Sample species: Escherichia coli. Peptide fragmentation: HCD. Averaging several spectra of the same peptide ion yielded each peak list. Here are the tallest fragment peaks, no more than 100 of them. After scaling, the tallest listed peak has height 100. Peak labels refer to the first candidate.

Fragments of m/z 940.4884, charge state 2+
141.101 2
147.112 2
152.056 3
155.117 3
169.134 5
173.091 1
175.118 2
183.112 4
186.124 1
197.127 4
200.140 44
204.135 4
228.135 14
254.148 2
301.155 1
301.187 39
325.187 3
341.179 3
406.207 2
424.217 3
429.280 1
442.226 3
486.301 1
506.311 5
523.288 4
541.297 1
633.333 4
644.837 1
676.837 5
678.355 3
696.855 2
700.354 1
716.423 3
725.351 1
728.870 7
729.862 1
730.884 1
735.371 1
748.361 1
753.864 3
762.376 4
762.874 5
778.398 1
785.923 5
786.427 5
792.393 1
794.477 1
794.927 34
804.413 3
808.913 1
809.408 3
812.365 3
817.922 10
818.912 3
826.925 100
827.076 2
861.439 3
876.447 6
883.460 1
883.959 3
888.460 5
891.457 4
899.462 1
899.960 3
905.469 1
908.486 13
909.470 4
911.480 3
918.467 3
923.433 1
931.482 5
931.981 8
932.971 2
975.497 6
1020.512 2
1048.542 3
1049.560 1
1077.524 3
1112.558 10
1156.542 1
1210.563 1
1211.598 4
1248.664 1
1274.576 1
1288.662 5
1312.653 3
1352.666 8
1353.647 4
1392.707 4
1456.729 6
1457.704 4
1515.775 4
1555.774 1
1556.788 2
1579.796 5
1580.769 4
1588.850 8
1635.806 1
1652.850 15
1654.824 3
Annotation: 169.134 = internal-PV-CO | 186.124 = y2-H2O | 197.127 = internal-PV | 200.140 = a2 | 204.135 = y2 | 228.135 = b2 | 254.148 = internal-PVG | 325.187 = b3 | 341.179 = y4-NH3 | 442.226 = internal-PVGST | 486.301 = y5 | 541.297 = internal-PVGSTV | 633.333 = y6 | 696.855 = y14-CH4SO²⁺ | 700.354 = y13²⁺ | 728.870 = y14²⁺ | 762.376 = y7 | 778.398 = y15²⁺ | 794.927 = y16-CH4SO²⁺ | 817.922 = y16-H2O²⁺ | 826.925 = y16²⁺ | 861.439 = y8 | 883.460 = y17²⁺ | 888.460 = b9-NH3 | 905.469 = b9 | 908.486 = parent-CH4SO²⁺ | 931.482 = parent-H2O²⁺ | 931.981 = parent-NH3²⁺ | 975.497 = y9 | 1048.542 = y10-CH4SO | 1049.560 = y10-CH4SO M+1 | 1112.558 = y10 | 1211.598 = y11 | 1248.664 = y12-CH4SO | 1312.653 = y12 | 1392.707 = y14-CH4SO | 1456.729 = y14 | 1555.774 = y15 | 1588.850 = y16-CH4SO | 1635.806 = y16-NH3 | 1652.850 = y16
Best match: NIPVGSTVHNVEM(+15.99)KPGKG, probability 0.98
Modifications: oxidation on M13 | Formula: C80H134N24O26S | Source protein: Large ribosomal subunit protein uL2 (rplB, P60422) | Position in protein: 134-151 | Protein's organism: Escherichia coli | Order not shown by the fragments: K14-G16, K17-G18